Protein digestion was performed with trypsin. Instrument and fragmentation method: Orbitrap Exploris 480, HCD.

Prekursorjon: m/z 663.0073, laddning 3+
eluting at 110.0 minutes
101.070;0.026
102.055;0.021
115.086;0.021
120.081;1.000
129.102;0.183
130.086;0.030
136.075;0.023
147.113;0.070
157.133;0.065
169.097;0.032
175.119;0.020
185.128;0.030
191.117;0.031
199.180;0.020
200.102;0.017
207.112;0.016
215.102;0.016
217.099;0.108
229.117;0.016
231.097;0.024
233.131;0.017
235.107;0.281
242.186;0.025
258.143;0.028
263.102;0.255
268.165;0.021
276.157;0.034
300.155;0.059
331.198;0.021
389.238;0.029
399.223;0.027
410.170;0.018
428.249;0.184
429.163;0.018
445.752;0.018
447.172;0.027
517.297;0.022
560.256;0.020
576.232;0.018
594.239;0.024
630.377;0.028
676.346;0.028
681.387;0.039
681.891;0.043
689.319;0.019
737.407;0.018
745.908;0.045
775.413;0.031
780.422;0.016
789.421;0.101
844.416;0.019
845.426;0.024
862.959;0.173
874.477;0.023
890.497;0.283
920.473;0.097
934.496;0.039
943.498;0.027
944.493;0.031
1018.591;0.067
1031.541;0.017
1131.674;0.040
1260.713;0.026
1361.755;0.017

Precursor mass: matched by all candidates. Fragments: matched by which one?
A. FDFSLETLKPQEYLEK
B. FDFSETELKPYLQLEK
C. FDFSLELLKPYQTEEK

Best fit: B

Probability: 99%
Fragment assignments:
101.070: immonium Q
102.055: immonium E
120.081: immonium F
129.102: y1-H2O+
130.086: y1-NH3+
136.075: immonium Y
147.113: y1+
231.097: int. ET
235.107: a2+
242.186: int. LK
258.143: y2-H2O+
263.102: b2+
276.157: y2+
389.238: y3+
410.170: b3+
445.752: y7++
447.172: int. SETE
517.297: y4+
630.377: y5+
681.387: y11++
681.891: y11++ iso1
745.908: y12++
780.422: y13-H2O++
789.421: y13++
862.959: y14++
890.497: y7+
920.473: y15++
1018.591: y8+
1131.674: y9+
1260.713: y10+
1361.755: y11+
Probably mixed in: AIDVIDETGAAQM[Oxidation]LLPPSK [z=3] - b2+ 185.128, b3+ 300.155, y3+ 331.198, b4+ 399.223, y4+ 428.249